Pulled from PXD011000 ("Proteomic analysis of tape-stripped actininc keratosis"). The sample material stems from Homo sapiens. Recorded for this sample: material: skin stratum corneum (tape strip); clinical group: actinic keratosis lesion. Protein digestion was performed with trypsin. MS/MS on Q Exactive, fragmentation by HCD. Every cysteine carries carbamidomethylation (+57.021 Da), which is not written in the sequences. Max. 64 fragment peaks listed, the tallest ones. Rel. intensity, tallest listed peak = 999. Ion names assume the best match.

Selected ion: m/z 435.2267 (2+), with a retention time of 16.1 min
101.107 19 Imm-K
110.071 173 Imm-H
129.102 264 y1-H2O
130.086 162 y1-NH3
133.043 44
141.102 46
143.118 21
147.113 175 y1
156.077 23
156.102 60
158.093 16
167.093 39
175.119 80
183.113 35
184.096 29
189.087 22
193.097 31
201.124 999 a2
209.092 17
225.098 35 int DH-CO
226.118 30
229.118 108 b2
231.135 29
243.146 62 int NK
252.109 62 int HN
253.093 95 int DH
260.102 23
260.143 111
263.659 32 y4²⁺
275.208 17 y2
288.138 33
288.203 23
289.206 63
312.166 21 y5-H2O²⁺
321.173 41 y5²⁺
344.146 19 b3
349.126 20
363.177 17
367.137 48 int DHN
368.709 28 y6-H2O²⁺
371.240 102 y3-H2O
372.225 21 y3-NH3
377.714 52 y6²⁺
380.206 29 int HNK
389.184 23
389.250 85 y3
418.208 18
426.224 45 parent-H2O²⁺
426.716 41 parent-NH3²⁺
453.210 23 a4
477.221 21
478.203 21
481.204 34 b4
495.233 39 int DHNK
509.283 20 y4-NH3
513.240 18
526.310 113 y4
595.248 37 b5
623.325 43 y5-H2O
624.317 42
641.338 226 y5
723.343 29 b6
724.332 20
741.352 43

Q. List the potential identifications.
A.
* DIDHNKK (confidence 99%)

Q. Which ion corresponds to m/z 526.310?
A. The identity of the m/z 526.310 peak is y4: the last 4 residues (HNKK), charge 1+.

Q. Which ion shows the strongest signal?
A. m/z 201.124: a2, the first 2 residues (DI), charge 1+, minus CO.

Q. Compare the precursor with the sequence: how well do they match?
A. Against the calculated m/z of 435.2274, the error is -1.6 ppm.